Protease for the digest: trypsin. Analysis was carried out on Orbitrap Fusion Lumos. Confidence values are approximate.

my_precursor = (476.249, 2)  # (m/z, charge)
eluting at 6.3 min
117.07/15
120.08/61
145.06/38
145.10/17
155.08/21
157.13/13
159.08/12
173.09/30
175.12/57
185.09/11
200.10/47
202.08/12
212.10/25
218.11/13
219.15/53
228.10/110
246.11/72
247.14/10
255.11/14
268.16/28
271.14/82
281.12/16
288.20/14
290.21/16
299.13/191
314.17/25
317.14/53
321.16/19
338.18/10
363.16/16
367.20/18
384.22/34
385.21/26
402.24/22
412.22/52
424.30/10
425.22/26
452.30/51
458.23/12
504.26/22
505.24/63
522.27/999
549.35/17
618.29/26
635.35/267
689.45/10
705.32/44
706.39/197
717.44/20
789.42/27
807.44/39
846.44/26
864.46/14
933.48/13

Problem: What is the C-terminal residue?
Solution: R, arginine.

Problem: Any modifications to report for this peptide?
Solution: Modifications to report: none.

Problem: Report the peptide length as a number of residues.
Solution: 9 residues.

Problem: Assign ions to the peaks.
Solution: 117.07 a2 | 145.06 b2 | 145.10 int TA-CO | 155.08 int TA-H2O | 159.08 int GT | 173.09 int TA | 175.12 y1 | 185.09 int PS | 218.11 a3 | 228.10 b3-H2O | 246.11 b3 | 299.13 b4-H2O | 317.14 b4 | 321.16 y2-NH3 | 338.18 y2 | 412.22 b5-H2O | 425.22 y3 | 504.26 y4-H2O | 505.24 y4-NH3 | 522.27 y4 | 635.35 y5 | 706.39 y6 | 789.42 y7-H2O | 807.44 y7 | 846.44 y8-H2O | 864.46 y8

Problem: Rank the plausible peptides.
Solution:
1. SGTALPSYR [high, 99%]

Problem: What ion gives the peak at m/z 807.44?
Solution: The ion y7 gives the peak at m/z 807.44; it corresponds to the last 7 residues (TALPSYR), charge 1+.